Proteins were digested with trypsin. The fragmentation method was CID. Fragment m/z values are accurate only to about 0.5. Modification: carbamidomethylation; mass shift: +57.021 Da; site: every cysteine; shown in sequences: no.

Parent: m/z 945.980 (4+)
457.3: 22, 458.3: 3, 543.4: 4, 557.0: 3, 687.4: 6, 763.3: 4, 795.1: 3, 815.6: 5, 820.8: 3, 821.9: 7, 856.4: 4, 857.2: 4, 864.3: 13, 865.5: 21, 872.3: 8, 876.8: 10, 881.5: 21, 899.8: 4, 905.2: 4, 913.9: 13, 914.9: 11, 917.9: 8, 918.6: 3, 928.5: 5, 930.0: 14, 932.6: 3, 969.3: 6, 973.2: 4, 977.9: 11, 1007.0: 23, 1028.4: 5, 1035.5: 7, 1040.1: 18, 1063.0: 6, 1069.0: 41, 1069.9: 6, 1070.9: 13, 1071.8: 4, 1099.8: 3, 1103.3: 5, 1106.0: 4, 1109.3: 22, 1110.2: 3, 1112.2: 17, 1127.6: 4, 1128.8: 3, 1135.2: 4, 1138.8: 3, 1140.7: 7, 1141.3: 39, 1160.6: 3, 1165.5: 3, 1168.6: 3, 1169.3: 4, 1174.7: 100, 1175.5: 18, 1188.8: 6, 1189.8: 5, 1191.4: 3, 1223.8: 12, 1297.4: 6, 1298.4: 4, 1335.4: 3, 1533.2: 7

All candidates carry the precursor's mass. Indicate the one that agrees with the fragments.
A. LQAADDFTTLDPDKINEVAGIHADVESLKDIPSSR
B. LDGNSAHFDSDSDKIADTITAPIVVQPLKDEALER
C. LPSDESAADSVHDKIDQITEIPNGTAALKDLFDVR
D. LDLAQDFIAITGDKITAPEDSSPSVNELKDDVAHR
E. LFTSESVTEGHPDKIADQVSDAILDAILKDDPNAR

Candidate E.

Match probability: 99%
Peak annotations: 1174.7 y33^3 | 1069.0 y30^3 | 1141.3 b32^3 | 1007.0 y28^3 | 457.3 y4 | 1109.3 b31^3 | 865.5 b8 | 930.0 y26^3 | 864.3 y16^2 | 913.9 y17^2 | 1070.9 y20^2 or b30^3 | 977.9 y18^2 | 1297.4 y24^2 | 687.4 y6 | 1188.8 b11 | 815.6 y7 | 928.5 y8 | 1189.8 b11 13C | 557.0 y10^2 | 458.3 y4 13C | 1191.4 y22^2 | 1335.4 b25^2